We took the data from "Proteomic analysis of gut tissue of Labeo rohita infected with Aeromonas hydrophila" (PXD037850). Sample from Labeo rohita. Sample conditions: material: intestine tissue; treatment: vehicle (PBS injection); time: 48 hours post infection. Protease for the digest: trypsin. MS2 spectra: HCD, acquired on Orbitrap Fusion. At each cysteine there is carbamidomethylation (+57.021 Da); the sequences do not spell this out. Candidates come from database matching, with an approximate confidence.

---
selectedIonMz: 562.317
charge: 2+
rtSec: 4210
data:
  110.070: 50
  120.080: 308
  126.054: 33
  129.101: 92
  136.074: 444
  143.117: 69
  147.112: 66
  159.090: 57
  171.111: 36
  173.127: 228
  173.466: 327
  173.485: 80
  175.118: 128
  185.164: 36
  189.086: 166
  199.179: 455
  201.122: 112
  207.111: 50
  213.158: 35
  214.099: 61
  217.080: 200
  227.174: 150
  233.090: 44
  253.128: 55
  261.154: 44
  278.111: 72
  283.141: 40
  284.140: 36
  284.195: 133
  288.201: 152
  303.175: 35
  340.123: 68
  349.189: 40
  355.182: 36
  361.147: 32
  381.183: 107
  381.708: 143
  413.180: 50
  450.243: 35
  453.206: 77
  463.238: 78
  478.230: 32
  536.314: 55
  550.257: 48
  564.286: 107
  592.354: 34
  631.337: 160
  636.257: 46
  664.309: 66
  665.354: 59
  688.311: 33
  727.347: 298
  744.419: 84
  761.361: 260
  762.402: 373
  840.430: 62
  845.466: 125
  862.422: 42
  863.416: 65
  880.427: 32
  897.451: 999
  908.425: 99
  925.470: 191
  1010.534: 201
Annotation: y(1) at 175.12 | y(2) at 303.18 | y(3) at 450.24 | y(4) at 564.29 | y(5) at 727.35 | y(6) at 840.43 | y(7) at 897.45 | y(8) at 1010.53 | b(2) at 227.17 | b(3) at 284.20 | y(7)-NH3 at 880.43 | a(2) at 199.18 | int LG-CO at 143.12 | int LG at 171.11 | int YN at 278.11 | F immonium at 120.08 | Y immonium at 136.07
Best match: ILGLYNFQR - confident
Modifications: none
Elemental formula: C53H82N14O13
Theoretical neutral mass: 1122.6186 Da
Explained intensity: 45%
Backbone bonds with an ion: 8 of 8
Measured neutral mass: 1122.619 Da